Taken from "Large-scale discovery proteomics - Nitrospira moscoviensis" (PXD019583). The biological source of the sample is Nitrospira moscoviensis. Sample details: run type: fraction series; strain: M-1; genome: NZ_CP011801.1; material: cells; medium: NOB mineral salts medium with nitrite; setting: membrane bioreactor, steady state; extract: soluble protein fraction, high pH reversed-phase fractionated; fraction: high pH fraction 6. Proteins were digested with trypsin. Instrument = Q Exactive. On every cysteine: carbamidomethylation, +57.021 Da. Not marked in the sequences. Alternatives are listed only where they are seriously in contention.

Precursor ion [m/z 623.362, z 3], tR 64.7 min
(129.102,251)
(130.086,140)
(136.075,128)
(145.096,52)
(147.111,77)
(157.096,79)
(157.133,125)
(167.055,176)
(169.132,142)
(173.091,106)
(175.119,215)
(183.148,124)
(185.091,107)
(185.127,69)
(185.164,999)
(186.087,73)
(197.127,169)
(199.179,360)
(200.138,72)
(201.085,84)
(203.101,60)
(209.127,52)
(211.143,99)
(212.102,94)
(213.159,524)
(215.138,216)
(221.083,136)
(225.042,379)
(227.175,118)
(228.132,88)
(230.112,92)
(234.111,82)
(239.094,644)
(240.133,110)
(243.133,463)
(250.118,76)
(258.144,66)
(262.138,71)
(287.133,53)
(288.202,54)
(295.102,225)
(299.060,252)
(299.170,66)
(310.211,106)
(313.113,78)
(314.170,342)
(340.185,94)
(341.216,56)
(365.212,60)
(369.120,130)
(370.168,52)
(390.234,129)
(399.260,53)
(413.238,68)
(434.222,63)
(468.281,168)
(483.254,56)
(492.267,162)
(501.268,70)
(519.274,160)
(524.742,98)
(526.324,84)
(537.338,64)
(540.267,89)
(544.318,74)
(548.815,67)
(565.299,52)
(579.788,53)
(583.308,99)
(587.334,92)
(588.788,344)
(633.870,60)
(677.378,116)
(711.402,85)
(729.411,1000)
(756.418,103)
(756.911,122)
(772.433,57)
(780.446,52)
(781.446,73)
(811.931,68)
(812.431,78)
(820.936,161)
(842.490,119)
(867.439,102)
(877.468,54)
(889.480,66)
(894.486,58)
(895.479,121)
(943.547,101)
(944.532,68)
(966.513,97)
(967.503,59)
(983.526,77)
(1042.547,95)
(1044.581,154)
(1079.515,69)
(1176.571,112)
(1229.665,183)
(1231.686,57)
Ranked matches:
- IVLEAIGQTTIPIEKDK	99%
Mods: none
Calculated mass: 1867.0666 Da
Explained intensity: 36%
Bond coverage: 11 of 16
Source protein: 2,3-bisphosphoglycerate-dependent phosphoglycerate mutase (gpmA, A0A0K2G771)
Organism: Nitrospira moscoviensis
Neutral mass: 1867.064 Da
Order not fixed by the main ion series: I1-V2, L3-A5, G7-Q8, P12-I13
Peak labels:
  147.11 y1 +K
  262.14 y2 +D
  390.23 y3 +K
  519.27 y4 +E
  729.41 y6 +PI
  365.21 y6²⁺
  842.49 y7 +I
  943.55 y8 +T
  1044.58 y9 +T
  1229.67 y11 +GQ
  213.16 b2 +IV
  526.32 b5 +LEA
  129.10 y1-H2O
  130.09 y1-NH3
  501.27 y4-H2O
  711.40 y6-H2O
  413.24 y7-NH3²⁺
  185.16 a2
  287.13 internal GQT
  299.17 internal IGQ
  314.17 internal LEA
  340.19 internal PIE
  468.28 internal PIEK
  583.31 internal PIEKD